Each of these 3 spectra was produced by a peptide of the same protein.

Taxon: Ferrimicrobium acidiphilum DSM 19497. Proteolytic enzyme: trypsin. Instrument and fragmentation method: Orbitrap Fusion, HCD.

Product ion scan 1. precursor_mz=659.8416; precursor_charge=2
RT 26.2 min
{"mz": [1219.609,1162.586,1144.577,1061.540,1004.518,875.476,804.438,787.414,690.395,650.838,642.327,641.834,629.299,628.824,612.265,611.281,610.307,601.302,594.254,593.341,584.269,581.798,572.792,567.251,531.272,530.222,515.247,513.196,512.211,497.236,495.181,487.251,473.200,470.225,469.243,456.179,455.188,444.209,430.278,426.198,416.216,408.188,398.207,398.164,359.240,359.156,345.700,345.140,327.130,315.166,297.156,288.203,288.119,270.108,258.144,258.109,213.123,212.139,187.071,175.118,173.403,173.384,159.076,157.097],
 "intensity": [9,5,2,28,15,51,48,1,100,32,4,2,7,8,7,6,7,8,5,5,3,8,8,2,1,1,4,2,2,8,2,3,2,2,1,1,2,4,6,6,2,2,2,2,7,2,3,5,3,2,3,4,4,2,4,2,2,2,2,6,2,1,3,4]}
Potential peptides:
- VGTGEANPYAAIR (firm, 99%)
What each peak is: b2 at 157.097; internal-GT at 159.076; y1 at 175.118; internal-GE at 187.071; internal-GEA at 258.109; b3 at 258.144; internal-TGE-H2O at 270.108; internal-TGE at 288.119; y2 at 288.203; b4-H2O at 297.156; b4 at 315.166; internal-GTGE at 345.140; y6 2+ at 345.700; internal-TGEA at 359.156; y3 at 359.240; a5 at 416.216; b5-H2O at 426.198; y4 at 430.278; b5 at 444.209; a6 at 487.251; b6-H2O at 497.236; b6 at 515.247; y10 2+ at 531.272; y11-H2O 2+ at 572.792; y11 2+ at 581.798; y5 at 593.341; y12-H2O 2+ at 601.302; y12 2+ at 610.307; b7-H2O at 611.281; b7-NH3 at 612.265; prec-H2O 2+ at 650.838; y6 at 690.395; y7-NH3 at 787.414; y7 at 804.438; y8 at 875.476; y9 at 1004.518; y10 at 1061.540; y11 at 1162.586; y12 at 1219.609

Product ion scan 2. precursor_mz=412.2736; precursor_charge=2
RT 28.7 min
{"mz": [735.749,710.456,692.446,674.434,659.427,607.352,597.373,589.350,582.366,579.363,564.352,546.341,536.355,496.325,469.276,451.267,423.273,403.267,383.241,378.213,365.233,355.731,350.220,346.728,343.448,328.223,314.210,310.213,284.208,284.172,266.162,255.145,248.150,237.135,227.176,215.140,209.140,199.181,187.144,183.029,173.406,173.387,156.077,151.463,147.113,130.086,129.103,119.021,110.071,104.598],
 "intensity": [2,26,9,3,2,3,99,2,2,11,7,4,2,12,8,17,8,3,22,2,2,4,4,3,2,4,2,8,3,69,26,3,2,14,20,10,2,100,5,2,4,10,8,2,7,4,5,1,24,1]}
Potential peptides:
- LLTLVHK (firm, 99%)
What each peak is: imm H at 110.071; y1-H2O at 129.103; y1-NH3 at 130.086; y1 at 147.113; internal-LT-CO at 187.144; a2 at 199.181; internal-VH-CO at 209.140; internal-LT at 215.140; b2 at 227.176; internal-VH at 237.135; y2-H2O at 266.162; y2 at 284.172; b3-H2O at 310.213; internal-TLV at 314.210; b3 at 328.223; y6-H2O 2+ at 346.728; internal-LVH at 350.220; y6 2+ at 355.731; y3-H2O at 365.233; y3 at 383.241; prec-H2O 2+ at 403.267; internal-TLVH at 451.267; y4 at 496.325; y5-H2O at 579.363; y5 at 597.373; b6-H2O at 659.427; y6-H2O at 692.446; y6 at 710.456

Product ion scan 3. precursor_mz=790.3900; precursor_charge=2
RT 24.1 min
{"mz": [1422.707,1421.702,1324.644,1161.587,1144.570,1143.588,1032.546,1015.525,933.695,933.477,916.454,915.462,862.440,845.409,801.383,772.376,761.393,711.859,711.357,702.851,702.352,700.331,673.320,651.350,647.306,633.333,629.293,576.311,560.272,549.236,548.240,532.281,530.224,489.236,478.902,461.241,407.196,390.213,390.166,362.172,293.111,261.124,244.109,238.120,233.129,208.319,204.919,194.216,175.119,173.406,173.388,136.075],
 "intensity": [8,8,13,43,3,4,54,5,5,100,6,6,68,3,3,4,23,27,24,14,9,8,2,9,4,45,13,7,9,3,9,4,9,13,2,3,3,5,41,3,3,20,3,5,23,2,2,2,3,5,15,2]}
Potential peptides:
- GTPYEVATQGSVNTR (firm, 99%)
What each peak is: imm Y at 136.075; y1 at 175.119; internal-PY-CO at 233.129; b3-H2O at 238.120; internal-PY at 261.124; internal-TPY at 362.172; internal-PYE at 390.166; y3 at 390.213; internal-PYEV at 489.236; b5-H2O at 530.224; b5 at 548.240; internal-PYEVA at 560.272; y5 at 576.311; b6-H2O at 629.293; y6 at 633.333; b6 at 647.306; b7-H2O at 700.331; y13-H2O 2+ at 702.352; y13-H2O 2+ 13C at 702.851; y13 2+ at 711.357; y13 2+ 13C at 711.859; y7 at 761.393; b8-H2O at 801.383; y8-NH3 at 845.409; y8 at 862.440; y9-H2O at 915.462; y9-NH3 at 916.454; y9 at 933.477; y10-NH3 at 1015.525; y10 at 1032.546; y11-H2O at 1143.588; y11-NH3 at 1144.570; y11 at 1161.587; y12 at 1324.644; y13 at 1421.702; y13 13C at 1422.707

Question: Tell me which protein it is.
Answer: 3-isopropylmalate dehydrogenase (leuB, A0A0D8FWL2).

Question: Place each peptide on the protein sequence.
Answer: GTPYEVATQGSVNTR (142-156), LLTLVHK (177-183), VGTGEANPYAAIR (282-294).

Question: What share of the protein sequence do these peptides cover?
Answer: That is 35 of 339 residues, so 10%.